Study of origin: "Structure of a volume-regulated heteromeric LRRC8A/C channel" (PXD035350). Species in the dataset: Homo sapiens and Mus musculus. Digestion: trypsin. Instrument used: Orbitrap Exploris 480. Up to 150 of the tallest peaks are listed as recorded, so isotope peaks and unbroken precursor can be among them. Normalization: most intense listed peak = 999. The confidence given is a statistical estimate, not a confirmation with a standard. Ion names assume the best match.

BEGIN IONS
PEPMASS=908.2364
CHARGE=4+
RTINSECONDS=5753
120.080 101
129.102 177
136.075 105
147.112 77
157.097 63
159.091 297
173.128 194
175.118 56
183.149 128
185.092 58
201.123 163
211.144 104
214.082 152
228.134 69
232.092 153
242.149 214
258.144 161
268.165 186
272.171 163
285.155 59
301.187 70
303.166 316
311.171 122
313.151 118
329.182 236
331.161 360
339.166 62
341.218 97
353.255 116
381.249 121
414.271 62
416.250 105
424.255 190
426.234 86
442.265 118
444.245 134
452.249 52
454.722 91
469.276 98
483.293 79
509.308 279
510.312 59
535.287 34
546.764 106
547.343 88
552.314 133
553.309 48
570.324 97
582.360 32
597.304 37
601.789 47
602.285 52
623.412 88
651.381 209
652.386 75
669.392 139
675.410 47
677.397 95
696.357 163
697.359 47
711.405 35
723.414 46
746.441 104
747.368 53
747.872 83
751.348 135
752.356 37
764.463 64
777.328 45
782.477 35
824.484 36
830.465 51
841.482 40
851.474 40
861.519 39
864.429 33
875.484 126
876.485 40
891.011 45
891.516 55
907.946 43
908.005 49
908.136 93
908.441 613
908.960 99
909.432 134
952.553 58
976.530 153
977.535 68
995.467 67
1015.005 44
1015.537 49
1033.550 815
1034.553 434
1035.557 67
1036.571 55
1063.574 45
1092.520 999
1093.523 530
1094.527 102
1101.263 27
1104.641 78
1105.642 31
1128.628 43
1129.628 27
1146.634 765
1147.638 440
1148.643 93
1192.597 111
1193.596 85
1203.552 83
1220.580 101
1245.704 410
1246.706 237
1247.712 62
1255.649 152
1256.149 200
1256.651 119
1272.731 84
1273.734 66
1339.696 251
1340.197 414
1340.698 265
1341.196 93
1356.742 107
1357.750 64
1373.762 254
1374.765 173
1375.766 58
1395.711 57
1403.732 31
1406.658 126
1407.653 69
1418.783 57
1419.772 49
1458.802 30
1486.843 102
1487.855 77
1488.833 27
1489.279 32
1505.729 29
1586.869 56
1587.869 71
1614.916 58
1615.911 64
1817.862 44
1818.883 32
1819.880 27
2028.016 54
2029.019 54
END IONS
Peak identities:
1092.520: y(9)
1093.523: y(9) isotope
1340.197: y(24)++ isotope
331.161: b(4)
303.166: a(4)
159.091: Imm-W
509.308: internal PLGLQ
1340.698: y(24)++ 2nd isotope
1339.696: y(24)++
1256.149: y(22)++ isotope
268.165: internal PLG
696.357: y(5)
272.171: y(2)
258.144: internal GLS
232.092: b(3)
1255.649: y(22)++
214.082: b(3)-H2O
444.245: b(5)
1406.658: y(11)
381.249: internal LPLG
1256.651: y(22)++ 2nd isotope
313.151: b(4)-H2O
546.764: y(9)++
416.250: a(5)
1094.527: y(9) 2nd isotope
1220.580: y(10)
1341.196: y(24)++ 3rd isotope
454.722: y(7)++
426.234: b(5)-H2O
1203.552: y(10)-NH3
483.293: internal PGLSK
1407.653: y(11) isotope
995.467: y(8)
510.312: internal PLGLQ isotope
952.553: b(10)
175.118: y(1)
2029.019: y(17) isotope
2028.016: y(17)
602.285: y(10)-NH3++
601.789: y(10)-H2O++
697.359: y(5) isotope
1817.862: y(15)
841.482: b(18)-H2O++
824.484: b(9)
711.405: b(8)
1403.732: y(25)++
1505.729: y(12)
Candidate peptides:
1. SSGVLPLGLQPAPGLSKPLPSQVWQPSPDTWHPR (0.90)
Modified residues: none
Formula: C167H257N45O46
Error: +0.3 ppm
Intensity explained: 39%
Precursor neutral mass: 3628.916 Da
Peptide ends: one end was not made by the enzyme